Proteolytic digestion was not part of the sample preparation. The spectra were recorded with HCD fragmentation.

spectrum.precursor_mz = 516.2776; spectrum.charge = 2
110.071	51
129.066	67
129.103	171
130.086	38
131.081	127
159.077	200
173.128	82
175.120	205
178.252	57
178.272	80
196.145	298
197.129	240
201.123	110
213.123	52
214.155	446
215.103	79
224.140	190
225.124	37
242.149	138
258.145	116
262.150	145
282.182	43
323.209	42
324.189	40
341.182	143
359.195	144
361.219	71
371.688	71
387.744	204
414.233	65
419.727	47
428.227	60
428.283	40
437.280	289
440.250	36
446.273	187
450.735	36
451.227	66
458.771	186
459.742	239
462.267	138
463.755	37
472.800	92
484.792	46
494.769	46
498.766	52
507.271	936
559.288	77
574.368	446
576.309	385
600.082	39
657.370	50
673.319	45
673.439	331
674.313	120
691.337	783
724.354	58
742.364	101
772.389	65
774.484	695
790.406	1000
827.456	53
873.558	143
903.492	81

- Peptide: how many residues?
  Number of residues: 9.

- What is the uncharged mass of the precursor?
  In daltons, 1030.541, from (m/z − 1.00728) × 2.

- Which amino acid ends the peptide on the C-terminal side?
  That is arginine (R).

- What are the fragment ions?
  175.120 [y1], 262.150 [y2], 361.219 [y3], 462.267 [y4], 576.309 [y5], 691.337 [y6], 790.406 [y7], 903.492 [y8], 242.149 [b2], 559.288 [y5-17], 673.319 [y6-18], 674.313 [y6-17], 772.389 [y7-18], 224.140 [b2-18], 225.124 [b2-17], 323.209 [b3-18], 324.189 [b3-17], 214.155 [a2], 507.271 [prec-18^2+], 173.128 [int TV-28], 201.123 [int TV], 215.103 [int VD]

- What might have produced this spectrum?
  QIVDNTVSR
Confidence: confident

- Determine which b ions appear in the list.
  b2.

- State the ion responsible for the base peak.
  The annotation at m/z 790.406 is y7, which stands for the last 7 residues (VDNTVSR), charge 1+.